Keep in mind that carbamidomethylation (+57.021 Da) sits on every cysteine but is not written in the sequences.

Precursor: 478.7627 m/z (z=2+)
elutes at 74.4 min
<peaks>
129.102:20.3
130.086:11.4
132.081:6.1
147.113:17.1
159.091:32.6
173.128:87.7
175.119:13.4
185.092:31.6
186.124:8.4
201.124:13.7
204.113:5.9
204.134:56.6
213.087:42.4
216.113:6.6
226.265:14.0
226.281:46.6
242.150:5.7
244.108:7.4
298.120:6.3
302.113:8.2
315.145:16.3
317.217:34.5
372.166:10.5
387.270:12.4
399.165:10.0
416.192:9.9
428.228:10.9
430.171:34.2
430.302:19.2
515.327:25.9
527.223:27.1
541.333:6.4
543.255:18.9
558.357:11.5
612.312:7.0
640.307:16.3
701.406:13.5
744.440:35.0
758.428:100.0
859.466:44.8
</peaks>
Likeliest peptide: PDWQILGK
ID confidence: 99%
Modifications: none
Molecular formula: C45H69N11O12
Theoretical neutral mass: 955.5127 Da
Error: -2.0 ppm
Explained intensity: 58%
Cleavages seen: 7 of 7
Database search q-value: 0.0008
Protein: isoleucine--tRNA ligase (CHLRE_16g651750v5, A8J9F3)
Protein's organism: Chlamydomonas reinhardtii
Peak identities:
<peaks>
129.102:20.3 = y1-H2O
130.086:11.4 = y1-NH3
132.081:6.1 = ?
147.113:17.1 = y1
159.091:32.6 = imm. W
173.128:87.7 = ?
175.119:13.4 = ?
185.092:31.6 = a2
186.124:8.4 = y2-H2O
201.124:13.7 = ?
204.113:5.9 = ?
204.134:56.6 = y2
213.087:42.4 = b2
216.113:6.6 = ?
226.265:14.0 = ?
226.281:46.6 = ?
242.150:5.7 = int QI
244.108:7.4 = ?
298.120:6.3 = ?
302.113:8.2 = int DW
315.145:16.3 = int WQ
317.217:34.5 = y3
372.166:10.5 = ?
387.270:12.4 = ?
399.165:10.0 = b3
416.192:9.9 = ?
428.228:10.9 = int WQI
430.171:34.2 = int DWQ
430.302:19.2 = y4
515.327:25.9 = ?
527.223:27.1 = b4
541.333:6.4 = y5-NH3
543.255:18.9 = int DWQI
558.357:11.5 = y5
612.312:7.0 = a5
640.307:16.3 = b5
701.406:13.5 = ?
744.440:35.0 = y6
758.428:100.0 = ?
859.466:44.8 = y7
</peaks>

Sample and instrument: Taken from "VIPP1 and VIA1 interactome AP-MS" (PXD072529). The study's record names Synechocystis sp. PCC 6803 and Chlamydomonas reinhardtii. Experimental condition: extract: co-immunoprecipitation eluate, in-gel trypsin digest. The peptides come from proteins digested with trypsin. The fragments were produced by HCD.